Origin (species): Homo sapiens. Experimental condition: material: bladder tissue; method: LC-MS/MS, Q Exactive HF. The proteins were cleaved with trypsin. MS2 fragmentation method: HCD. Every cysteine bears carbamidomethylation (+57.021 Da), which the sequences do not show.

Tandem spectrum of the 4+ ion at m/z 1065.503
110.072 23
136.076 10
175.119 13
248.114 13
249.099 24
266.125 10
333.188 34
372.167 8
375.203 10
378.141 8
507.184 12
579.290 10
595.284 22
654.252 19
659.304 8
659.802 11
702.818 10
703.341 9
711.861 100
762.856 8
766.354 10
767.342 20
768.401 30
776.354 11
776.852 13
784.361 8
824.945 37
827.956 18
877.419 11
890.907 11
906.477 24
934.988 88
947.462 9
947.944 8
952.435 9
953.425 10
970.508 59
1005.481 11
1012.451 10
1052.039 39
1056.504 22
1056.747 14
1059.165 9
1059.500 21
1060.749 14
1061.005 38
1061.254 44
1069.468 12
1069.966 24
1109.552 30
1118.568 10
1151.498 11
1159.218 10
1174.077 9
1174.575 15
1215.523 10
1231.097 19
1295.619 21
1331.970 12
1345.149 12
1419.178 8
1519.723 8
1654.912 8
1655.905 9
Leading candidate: QHEEFIWLHDSFVENEDYAGYIIPPAPPRPDFDASR isolated at M+1 (90%)
Chemical formula: C196H273N49O59
Share of listed intensity explained: 85%
Bond coverage: 20 of 35
Source protein: Sorting nexin-6 (SNX6, Q9UNH7)
Location: 69-104
Protein's organism: Homo sapiens
Measured neutral mass: 4257.983 Da (M+1 peak)
Fragment matches: 110.072 (imm. H), 136.076 (imm. Y), 175.119 (y1), 248.114 (b2-H2O), 249.099 (b2-NH3), 266.125 (b2), 333.188 (y3), 378.141 (b3-NH3), 507.184 (b4-NH3), 579.290 (y10 2+), 595.284 (y5), 654.252 (b5-NH3), 659.304 (b10-H2O 2+), 659.802 (b10-NH3 2+), 702.818 (b11-H2O 2+), 703.341 (y13-NH3 2+), 711.861 (y13 2+), 766.354 (b6-H2O), 767.342 (b6-NH3), 768.401 (y14 2+), 776.354 (b12-H2O 2+), 776.852 (b12-NH3 2+), 784.361 (b6), 824.945 (y15 2+), 890.907 (b14-NH3 2+), 906.477 (y16 2+), 934.988 (y17 2+), 952.435 (b7-H2O), 953.425 (b7-NH3), 970.508 (y18 2+), 1012.451 (b16-NH3 2+), 1052.039 (y19 2+), 1059.165 (y28 3+), 1059.500 (y28 3+ iso1), 1060.749 (parent-H2O 4+), 1061.005 (parent-NH3 4+), 1061.254 (parent-NH3 4+ iso1), 1069.468 (b17-H2O 2+), 1069.966 (b17-NH3 2+), 1109.552 (y20 2+), 1151.498 (b18-NH3 2+), 1174.077 (y21 2+), 1174.575 (y21 2+ iso1), 1215.523 (b20-NH3 2+), 1231.097 (y22 2+), 1295.619 (y23 2+), 1345.149 (y24 2+), 1519.723 (y27 2+)